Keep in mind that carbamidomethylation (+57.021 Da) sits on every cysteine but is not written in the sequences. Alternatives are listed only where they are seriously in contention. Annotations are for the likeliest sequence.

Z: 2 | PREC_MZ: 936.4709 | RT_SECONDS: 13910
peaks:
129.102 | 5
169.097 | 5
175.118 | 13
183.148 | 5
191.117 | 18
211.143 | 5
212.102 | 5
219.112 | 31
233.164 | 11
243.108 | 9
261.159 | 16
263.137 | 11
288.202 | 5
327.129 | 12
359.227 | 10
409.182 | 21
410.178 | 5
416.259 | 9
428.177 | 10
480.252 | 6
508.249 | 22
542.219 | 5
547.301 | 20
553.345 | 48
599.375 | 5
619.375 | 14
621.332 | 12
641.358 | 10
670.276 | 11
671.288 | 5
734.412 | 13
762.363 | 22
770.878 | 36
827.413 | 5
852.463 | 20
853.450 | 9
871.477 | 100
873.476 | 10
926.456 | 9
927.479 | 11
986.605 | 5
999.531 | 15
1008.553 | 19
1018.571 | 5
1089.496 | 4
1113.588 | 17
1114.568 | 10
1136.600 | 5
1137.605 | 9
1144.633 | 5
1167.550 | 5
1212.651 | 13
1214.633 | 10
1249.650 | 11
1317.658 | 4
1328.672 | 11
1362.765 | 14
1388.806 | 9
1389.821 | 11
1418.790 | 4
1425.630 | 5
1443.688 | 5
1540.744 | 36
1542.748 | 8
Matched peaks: 871.477 [y7]; 770.878 [y13 2+]; 1540.744 [y13]; 219.112 [b2]; 762.363 [y13-NH3 2+]; 547.301 [y4]; 191.117 [a2]; 1113.588 [y9]; 261.159 [int(FL)]; 999.531 [y8]; 175.118 [y1]; 327.129 [int(PDN)]; 927.479 [prec-H2O 2+]; 1328.672 [y11]; 233.164 [int(FL-CO)]; 670.276 [int(PDNTNQ)]; 428.177 [int(PDNT)]; 1214.633 [y10]; 416.259 [y3]; 243.108 [int(NQ)]; 288.202 [y2]; 1443.688 [y12]; 827.413 [y14 2+]; 211.143 [int(LP)]; 542.219 [int(PDNTN)]; 183.148 [int(LP-CO)]; 212.102 [int(PN)]
Candidate sequences: {"AFLPDNTNQPNIMQLR": "99%"}
Modifications: none | Chemical formula: C81H130N24O25S | Mass error: -4.7 ppm | Protein's organism: Homo sapiens | Neutral mass: 1870.927 Da

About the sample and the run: Species sampled: Homo sapiens. Conditions of this sample: strain: K562; treatment: none (nuclear proteome); extract: nuclear extract, FASP digest; method: label-free, SAX fractionation; fraction: SAX pH 11. Frag. method: HCD.